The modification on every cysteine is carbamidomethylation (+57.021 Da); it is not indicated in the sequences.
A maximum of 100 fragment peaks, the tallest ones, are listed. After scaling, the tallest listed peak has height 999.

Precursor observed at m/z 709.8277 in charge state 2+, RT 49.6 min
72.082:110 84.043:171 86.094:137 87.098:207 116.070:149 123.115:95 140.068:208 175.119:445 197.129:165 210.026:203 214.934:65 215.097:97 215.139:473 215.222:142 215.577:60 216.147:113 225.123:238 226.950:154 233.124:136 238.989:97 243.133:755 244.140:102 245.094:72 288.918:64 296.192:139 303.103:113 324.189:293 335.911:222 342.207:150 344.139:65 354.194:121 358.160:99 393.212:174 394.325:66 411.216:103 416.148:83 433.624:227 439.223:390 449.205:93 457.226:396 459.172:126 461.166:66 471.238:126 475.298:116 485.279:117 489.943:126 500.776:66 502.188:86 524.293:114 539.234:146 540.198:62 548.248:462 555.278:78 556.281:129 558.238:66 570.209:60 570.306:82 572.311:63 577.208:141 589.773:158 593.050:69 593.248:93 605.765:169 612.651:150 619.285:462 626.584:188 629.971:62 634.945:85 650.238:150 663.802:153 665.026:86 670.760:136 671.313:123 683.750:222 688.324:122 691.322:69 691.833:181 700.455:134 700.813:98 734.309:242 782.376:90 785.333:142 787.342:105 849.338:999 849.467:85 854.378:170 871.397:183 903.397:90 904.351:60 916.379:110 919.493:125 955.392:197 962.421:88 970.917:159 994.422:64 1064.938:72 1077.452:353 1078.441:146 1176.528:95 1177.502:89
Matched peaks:
849.338: y7+
243.133: b2+
215.139: a2+
548.248: y4+
619.285: y5+
175.119: y1+
457.226: b4+
439.223: b4-H2O+
1077.452: y9+
324.189: b3-H2O+
734.309: y6+
225.123: b2-H2O+
871.397: b8+
84.043: E-H2O immonium
342.207: b3+
539.234: y9++
86.094: L/I immonium
459.172: int DIDD
72.082: V immonium
700.813: p-H2O++
1176.528: y10+
962.421: y8+
570.306: b5+
245.094: int PM(+15.99)
Candidates:
#1 ELVDIDDAPM(+15.99)ER 0.99
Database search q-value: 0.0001; Organism: Haloferax mediterranei; Measured neutral mass: 1417.641 Da

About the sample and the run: Taxonomy: Haloferax mediterranei ATCC 33500. Sample details: strain: R-4 (ATCC 33500); material: membrane fraction (detergent micelles); genotype: wild type; treatment: anaerobic with 50 mM nitrate (denitrifying); time: 6 days anaerobic incubation; medium: 20% salt water with 0.5% yeast extract; extract: Triton X-100 solubilised membrane proteins; method: reversed-phase peptide LC, positive ESI QTOF, Auto MS/MS. The digestion used trypsin. The data were collected using CID fragmentation.